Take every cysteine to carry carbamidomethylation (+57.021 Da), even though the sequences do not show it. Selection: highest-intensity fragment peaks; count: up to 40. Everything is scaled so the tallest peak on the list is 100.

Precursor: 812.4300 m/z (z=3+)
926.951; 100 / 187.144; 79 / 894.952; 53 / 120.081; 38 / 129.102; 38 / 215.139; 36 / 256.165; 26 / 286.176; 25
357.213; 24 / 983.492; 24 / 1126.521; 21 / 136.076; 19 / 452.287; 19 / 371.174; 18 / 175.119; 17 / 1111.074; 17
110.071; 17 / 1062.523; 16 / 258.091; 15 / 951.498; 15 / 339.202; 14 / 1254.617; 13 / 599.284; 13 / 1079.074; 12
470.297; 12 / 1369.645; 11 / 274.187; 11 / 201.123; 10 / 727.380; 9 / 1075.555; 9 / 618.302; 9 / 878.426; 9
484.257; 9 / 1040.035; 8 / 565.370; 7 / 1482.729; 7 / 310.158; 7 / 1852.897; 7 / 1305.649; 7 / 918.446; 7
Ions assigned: 175.119 = y1, 187.144 = a2, 201.123 = int(TV), 215.139 = b2, 256.165 = int(IAA), 258.091 = int(PC), 274.187 = y2, 286.176 = b3, 339.202 = b4-H2O, 357.213 = b4, 371.174 = int(LPC), 452.287 = b5-H2O, 470.297 = b5, 484.257 = int(LLPC), 565.370 = b6-H2O, 599.284 = int(PCLLD), 727.380 = int(PCLLDK), 878.426 = y15 2+, 894.952 = y16-CH4SO 2+, 918.446 = y16-NH3 2+, 926.951 = y16 2+, 951.498 = y17-CH4SO 2+, 983.492 = y17 2+, 1040.035 = y18 2+, 1062.523 = y10-CH4SO, 1075.555 = y19 2+, 1079.074 = y20-CH4SO 2+, 1111.074 = y20 2+, 1126.521 = y10, 1254.617 = y11, 1305.649 = y12-CH4SO, 1369.645 = y12, 1482.729 = y13, 1852.897 = y16
Best candidate: TIAALLPCLLDKGMM(ox)STVTEVR
ID confidence: 65%
Lower-ranked matches: TIAALLPCLLDKGM(ox)MSTVTEVR (confidence 35%)
Too few site-determining ions to place the modification firmly.
Protein's organism: Homo sapiens; Precursor neutral mass: 2434.268 Da

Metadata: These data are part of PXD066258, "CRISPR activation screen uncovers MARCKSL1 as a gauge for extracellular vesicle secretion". The sample derives from Homo sapiens. Proteins were digested with trypsin. Fragmentation | HCD.